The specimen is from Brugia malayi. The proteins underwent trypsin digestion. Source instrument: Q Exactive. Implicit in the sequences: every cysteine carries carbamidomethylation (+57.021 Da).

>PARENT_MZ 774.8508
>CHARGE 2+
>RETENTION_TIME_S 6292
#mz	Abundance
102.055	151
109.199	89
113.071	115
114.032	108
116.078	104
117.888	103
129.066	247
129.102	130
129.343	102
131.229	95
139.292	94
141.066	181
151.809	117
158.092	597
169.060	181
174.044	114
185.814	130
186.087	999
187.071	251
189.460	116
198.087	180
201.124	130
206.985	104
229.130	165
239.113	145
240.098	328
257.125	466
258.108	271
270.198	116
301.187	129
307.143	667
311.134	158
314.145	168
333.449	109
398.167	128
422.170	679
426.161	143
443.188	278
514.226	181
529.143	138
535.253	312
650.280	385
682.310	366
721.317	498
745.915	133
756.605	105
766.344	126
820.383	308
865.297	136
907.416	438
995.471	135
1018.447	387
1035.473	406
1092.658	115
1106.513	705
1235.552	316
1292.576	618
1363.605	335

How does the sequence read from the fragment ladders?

The precursor's neutral mass is 1547.687 Da, given m/z 774.8508 and charge 2+.

Starting from water plus a proton (19.018), the y series reads from the C-terminus:
y2 307.143: +288.125 = a mass that would fit C(+57.02) + K
y3 422.170: +115.027 = D
y4 535.253: +113.083 = L/I
y5 650.280: +115.027 = D
y6 721.317: +71.037 = A
y7 820.383: +99.066 = V
y8 907.416: +87.033 = S
y9 1035.473: +128.057 = Q
y10 1106.513: +71.040 = A
y11 1235.552: +129.039 = E
y12 1292.576: +57.024 = G
y13 1363.605: +71.029 = A
Last y ion to whole peptide (MH+): 185.09 = a mass that would fit A + N, or G + Q

Start at 1.007 (a proton) and follow the b series from the N-terminus:
b2 186.087: +185.080 = a mass that would fit A + N, or G + Q
b3 257.125: +71.038 = A
b4 314.145: +57.020 = G
b5 443.188: +129.043 = E
b6 514.226: +71.038 = A

Together the steps give [gap 185.080]AGEAQSVADLD[gap 288.125], with each open stretch written as its mass. Read L as L or I.

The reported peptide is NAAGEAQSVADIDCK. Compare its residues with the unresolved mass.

NA weighs 185.080, for the gap of 185.080.
C(+57.02)K weighs 288.126, for the gap of 288.125.
The peptide's calculated mass is 1547.689 Da.

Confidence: 0.99
Ion assignments: [(102.055, "E immonium"), (129.066, "internal AG"), (129.102, "y1-H2O"), (158.092, "a2"), (169.060, "b2-NH3"), (186.087, "b2"), (187.071, "internal GE"), (229.130, "a3"), (239.113, "b3-H2O"), (240.098, "b3-NH3"), (257.125, "b3"), (258.108, "internal AGE"), (307.143, "y2"), (314.145, "b4"), (422.170, "y3"), (426.161, "b5-NH3"), (443.188, "b5"), (514.226, "b6"), (535.253, "y4"), (650.280, "y5"), (682.310, "y13(2+)"), (721.317, "y6"), (766.344, "p-NH3(2+)"), (820.383, "y7"), (907.416, "y8"), (1018.447, "y9-NH3"), (1035.473, "y9"), (1106.513, "y10"), (1235.552, "y11"), (1292.576, "y12"), (1363.605, "y13")]